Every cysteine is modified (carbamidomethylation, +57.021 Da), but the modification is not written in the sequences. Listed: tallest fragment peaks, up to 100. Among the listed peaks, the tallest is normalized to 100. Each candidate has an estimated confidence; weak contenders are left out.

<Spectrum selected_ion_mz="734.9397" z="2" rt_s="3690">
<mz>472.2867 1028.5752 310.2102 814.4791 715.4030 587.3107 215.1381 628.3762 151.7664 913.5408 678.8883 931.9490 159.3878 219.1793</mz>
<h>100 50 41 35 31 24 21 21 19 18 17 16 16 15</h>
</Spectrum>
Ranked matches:
  ITLLDVVKDPISR [99%]
PTMs: none
Calculated monoisotopic mass: 1467.8661 Da
Mass error: -0.8 ppm
Matched intensity: 76%
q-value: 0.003
Protein match: Casein kinase II subunit alpha (kin-3, P18334)
Measured neutral mass: 1467.865 Da
Residues whose order the peaks leave open: I1-T2, P10-R13
Explained peaks:
472.2867: y4
1028.5752: y9
310.2102: b3-H2O
814.4791: y7
715.4030: y6
587.3107: y5
215.1381: b2
913.5408: y8

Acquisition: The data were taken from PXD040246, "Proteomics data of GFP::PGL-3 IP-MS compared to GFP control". The sample analysed here came from Caenorhabditis elegans. Conditions of this sample: material: embryos; treatment: heat stress (26 °C); extract: GFP-Trap immunoprecipitation. The protease used was trypsin. Spectra from Orbitrap Exploris 480, fragmentation method HCD.